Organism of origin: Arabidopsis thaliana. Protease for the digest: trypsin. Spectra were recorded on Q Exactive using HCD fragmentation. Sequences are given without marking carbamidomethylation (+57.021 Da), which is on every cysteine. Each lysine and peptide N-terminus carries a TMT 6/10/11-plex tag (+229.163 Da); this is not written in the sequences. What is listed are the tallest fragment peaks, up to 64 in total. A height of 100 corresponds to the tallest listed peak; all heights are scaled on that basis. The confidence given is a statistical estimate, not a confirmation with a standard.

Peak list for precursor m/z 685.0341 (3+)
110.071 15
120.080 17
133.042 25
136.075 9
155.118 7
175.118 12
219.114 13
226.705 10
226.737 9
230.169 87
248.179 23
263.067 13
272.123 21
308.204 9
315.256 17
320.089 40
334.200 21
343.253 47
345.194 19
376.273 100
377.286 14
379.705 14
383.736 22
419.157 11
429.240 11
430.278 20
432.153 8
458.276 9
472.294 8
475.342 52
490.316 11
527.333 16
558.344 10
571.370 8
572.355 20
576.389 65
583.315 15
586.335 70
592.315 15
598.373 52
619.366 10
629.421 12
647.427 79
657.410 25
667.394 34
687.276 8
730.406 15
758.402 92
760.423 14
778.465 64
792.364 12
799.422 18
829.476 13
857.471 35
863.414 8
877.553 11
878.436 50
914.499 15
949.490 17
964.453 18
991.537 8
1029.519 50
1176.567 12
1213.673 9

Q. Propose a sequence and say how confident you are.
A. LPSACVGDM[Oxidation]VMATVK, firm, 99%

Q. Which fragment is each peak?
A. y1 (376.273), b5 (758.402), whole tag (230.169), y4 (647.427), y3 (576.389), y5 (778.465), b4 (598.373), y2 (475.342), b8 (1029.519), b1 (343.253), internal GDM[Oxidation] (320.089), b6 (857.471), Imm-C(cam) (133.042), internal VGD (272.123), a1 (315.256), b3 (527.333), b7 (914.499), a5 (730.406), a6 (829.476), internal DM[Oxidation] (263.067), y4-H2O (629.421), internal VGDM[Oxidation] (419.157), internal CVGD (432.153)
Likely also present: FLESGDIVTACSDGVVR (3+), giving y1 (175.118), y4 (430.278), b2 (490.316), b3 (619.366), y7 (792.364), b6 (878.436), y9 (964.453), b7 (991.537)